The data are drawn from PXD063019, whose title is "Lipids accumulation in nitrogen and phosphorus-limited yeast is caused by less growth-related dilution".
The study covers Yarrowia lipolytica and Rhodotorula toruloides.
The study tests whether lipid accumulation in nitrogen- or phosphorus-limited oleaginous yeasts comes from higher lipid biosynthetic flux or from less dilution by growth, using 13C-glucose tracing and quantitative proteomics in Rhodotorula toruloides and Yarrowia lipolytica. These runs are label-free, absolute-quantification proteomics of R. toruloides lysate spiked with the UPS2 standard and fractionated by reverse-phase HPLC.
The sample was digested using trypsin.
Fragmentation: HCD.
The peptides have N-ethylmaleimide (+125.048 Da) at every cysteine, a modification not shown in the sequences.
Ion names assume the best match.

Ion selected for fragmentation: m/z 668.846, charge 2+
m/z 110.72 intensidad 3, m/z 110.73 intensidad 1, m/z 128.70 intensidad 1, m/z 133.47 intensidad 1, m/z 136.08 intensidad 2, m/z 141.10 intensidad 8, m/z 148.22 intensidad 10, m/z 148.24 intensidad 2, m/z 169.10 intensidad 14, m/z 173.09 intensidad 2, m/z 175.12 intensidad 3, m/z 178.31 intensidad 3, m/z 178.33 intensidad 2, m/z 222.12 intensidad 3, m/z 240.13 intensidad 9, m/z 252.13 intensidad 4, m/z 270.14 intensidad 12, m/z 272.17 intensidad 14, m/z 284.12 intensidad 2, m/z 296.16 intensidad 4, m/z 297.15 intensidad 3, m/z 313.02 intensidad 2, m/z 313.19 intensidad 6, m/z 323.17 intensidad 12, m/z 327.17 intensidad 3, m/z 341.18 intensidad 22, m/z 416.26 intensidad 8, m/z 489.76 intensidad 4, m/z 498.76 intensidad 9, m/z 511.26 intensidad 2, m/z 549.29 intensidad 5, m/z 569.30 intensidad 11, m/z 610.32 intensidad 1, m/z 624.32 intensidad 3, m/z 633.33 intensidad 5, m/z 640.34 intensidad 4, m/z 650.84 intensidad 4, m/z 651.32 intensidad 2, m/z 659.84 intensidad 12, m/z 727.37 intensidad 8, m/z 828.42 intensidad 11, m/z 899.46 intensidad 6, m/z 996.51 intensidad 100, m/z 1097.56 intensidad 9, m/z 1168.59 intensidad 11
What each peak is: 175.12: y_1 +R; 272.17: y_2 +P; 569.30: y_5 +PAE; 640.34: y_6 +A; 727.37: y_7 +S; 828.42: y_8 +T; 899.46: y_9 +A; 996.51: y_10 +P; 498.76: y_10 2+; 1097.56: y_11 +T; 549.29: y_11 2+; 1168.59: y_12 +A; 633.33: y_13 2+ +P; 169.10: b_2 +AP; 240.13: b_3 +A; 341.18: b_4 +T; 610.32: b_7 +PAT; 489.76: y_10-H2O 2+; 624.32: y_13-H2O 2+; 222.12: b_3-H2O; 323.17: b_4-H2O; 141.10: a_2; 313.19: a_4; 659.84: parent-H2O 2+; 173.09: internal AT; 252.13: internal PAT-H2O; 270.14: internal PAT; 327.17: internal SAPA
Putative peptide: APATPATSAPAEPR
Posterior probability: 99%
Share of listed intensity explained: 86% | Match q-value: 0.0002 | Protein match: Proteophosphoglycan ppg4 (FGENESH: predicted gene_8.253, A0A0K3CIR5) | Measured neutral mass: 1335.677 Da